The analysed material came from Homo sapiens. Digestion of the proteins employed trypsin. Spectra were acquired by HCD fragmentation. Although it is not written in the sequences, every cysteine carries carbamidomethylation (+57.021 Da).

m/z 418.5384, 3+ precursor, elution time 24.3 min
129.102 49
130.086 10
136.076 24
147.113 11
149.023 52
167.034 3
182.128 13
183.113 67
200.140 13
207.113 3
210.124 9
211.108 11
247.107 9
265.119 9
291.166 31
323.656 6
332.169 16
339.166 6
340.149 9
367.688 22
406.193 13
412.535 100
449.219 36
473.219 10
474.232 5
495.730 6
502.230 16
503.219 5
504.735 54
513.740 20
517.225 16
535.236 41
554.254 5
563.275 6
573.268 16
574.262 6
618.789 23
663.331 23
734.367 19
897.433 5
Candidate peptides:
#1 QVEYAKEDGSK 99%
Monoisotopic mass: 1252.5935 Da
Precursor error: -0.1 ppm
Species: Homo sapiens
Precursor neutral mass: 1252.593 Da
Fragment assignments: 129.102 y1-H2O | 130.086 y1-NH3 | 136.076 Imm-Y | 147.113 y1 | 200.140 a2 | 210.124 b2-H2O | 211.108 b2-NH3 | 291.166 y3 | 323.656 y6-NH3^2+ | 332.169 y6^2+ | 339.166 b3-H2O | 340.149 b3-NH3 | 367.688 y7^2+ | 406.193 y4 | 412.535 p-H2O^3+ | 449.219 y8^2+ | 473.219 b8-H2O^2+ | 502.230 b4-H2O | 503.219 b4-NH3 | 504.735 y9-H2O^2+ | 513.740 y9^2+ | 517.225 y5-H2O | 535.236 y5 | 554.254 b10^2+ | 563.275 y10^2+ | 573.268 b5-H2O | 663.331 y6 | 734.367 y7 | 897.433 y8